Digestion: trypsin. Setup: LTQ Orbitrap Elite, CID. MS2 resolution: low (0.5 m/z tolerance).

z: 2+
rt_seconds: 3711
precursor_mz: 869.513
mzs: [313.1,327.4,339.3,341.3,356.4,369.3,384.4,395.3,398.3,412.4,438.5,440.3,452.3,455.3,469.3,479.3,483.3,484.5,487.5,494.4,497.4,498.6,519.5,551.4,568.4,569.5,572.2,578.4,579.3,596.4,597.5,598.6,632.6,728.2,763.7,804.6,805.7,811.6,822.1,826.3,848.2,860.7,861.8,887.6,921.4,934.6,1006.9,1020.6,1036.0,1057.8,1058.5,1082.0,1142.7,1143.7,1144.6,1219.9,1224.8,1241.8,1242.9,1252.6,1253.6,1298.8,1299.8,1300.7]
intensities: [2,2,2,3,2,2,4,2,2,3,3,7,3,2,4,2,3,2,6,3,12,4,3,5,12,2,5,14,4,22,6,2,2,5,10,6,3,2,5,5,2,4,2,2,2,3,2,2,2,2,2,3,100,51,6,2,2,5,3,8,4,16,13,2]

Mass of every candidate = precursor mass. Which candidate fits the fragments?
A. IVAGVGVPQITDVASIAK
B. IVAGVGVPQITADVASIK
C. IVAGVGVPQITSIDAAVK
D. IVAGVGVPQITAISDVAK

Select D (IVAGVGVPQITAISDVAK). How many b and y ions match? 13 for A, 14 for B, 13 for C and 16 for D.

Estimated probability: 99%
Peak identities: b4 = 341.3, a5 = 412.4, b5 = 440.3, a6 = 469.3, b6-H2O = 479.3, b6 = 497.4, a7 = 568.4, b7-H2O = 578.4, b7-H2O M+1 = 579.3, b7 = 596.4, b7 M+1 = 597.5, y16²⁺ = 763.7, precursor-H2O²⁺ = 860.7, b10 = 934.6, y11 = 1142.7, y11 M+1 = 1143.7, b13 = 1219.9, y12 = 1241.8, y12 M+1 = 1242.9, y13 = 1298.8, y13 M+1 = 1299.8